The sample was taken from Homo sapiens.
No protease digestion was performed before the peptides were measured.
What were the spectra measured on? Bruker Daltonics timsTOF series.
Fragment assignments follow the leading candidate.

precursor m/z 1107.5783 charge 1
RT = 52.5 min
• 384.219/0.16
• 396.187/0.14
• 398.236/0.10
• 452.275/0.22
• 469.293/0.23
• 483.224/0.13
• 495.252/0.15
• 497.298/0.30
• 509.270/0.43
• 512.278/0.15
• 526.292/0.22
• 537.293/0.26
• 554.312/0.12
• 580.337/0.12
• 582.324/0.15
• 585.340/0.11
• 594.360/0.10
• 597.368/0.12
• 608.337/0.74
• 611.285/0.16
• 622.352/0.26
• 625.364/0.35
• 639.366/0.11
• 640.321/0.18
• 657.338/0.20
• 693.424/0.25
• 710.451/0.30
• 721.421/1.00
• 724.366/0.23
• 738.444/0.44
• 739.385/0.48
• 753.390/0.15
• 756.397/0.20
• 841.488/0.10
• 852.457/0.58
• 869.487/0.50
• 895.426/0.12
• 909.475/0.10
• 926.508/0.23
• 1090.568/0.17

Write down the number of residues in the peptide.
11 residues long.

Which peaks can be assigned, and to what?
483.224 y4
611.285 y6
724.366 y7
895.426 y9
384.219 b4
497.298 b5
625.364 b7
738.444 b8
869.487 b9
926.508 b10
537.293 b6-NH3
608.337 b7-NH3
721.421 b8-NH3
852.457 b9-NH3
909.475 b10-NH3
597.368 a7
710.451 a8
841.488 a9
1090.568 parent-NH3
398.236 int IGNI

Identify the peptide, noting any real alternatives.
#1 VIGNIGALMGY	very strong

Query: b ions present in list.
b4, b5, b7, b8, b9 and b10.

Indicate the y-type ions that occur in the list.
y4, y6, y7 and y9.

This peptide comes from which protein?
Interferon alpha-inducible protein 6 (IFI6, P09912), residues 107 to 117.